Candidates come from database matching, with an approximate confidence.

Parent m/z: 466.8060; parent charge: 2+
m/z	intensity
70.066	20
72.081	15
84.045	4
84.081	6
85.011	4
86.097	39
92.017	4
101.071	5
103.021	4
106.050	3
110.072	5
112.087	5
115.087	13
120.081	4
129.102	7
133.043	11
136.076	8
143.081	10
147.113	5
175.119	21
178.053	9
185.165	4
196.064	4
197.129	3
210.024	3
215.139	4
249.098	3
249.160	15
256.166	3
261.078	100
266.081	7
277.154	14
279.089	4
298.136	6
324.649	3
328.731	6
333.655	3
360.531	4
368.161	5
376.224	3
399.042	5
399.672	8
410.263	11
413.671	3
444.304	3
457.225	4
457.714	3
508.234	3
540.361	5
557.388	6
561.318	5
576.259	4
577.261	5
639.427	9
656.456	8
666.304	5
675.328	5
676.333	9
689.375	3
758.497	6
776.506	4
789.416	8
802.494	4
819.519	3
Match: IYVLLRR
Assignment confidence: 99%
Could also be: none
Modifications: none; Chemical formula: C44H77N13O9; Mass error: +0.8 ppm; Share of listed intensity explained: 34%; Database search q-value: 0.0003; Protein: Enhancer of rudimentary homolog (ERH, P84090); Position in protein: 91-97; Taxon: Homo sapiens; Order taken from the database: L5-R6
Ion assignments: 175.119 -> y1 | 444.304 -> y3 | 557.388 -> y4 | 656.456 -> y5 | 328.731 -> y5(2+) | 819.519 -> y6 | 410.263 -> y6(2+) | 277.154 -> b2 | 376.224 -> b3 | 758.497 -> b6 | 540.361 -> y4-NH3 | 639.427 -> y5-NH3 | 802.494 -> y6-NH3 | 249.160 -> a2 | 72.081 -> imm(V) | 86.097 -> imm(L/I) | 112.087 -> imm(R-NH3) | 136.076 -> imm(Y)

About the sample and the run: The material is from Homo sapiens. Sample conditions: strain: HEK293T; material: cells; genotype: FLAG-KAP1 overexpression. Digestion of the proteins employed trypsin. Spectra were recorded on Q Exactive using HCD fragmentation.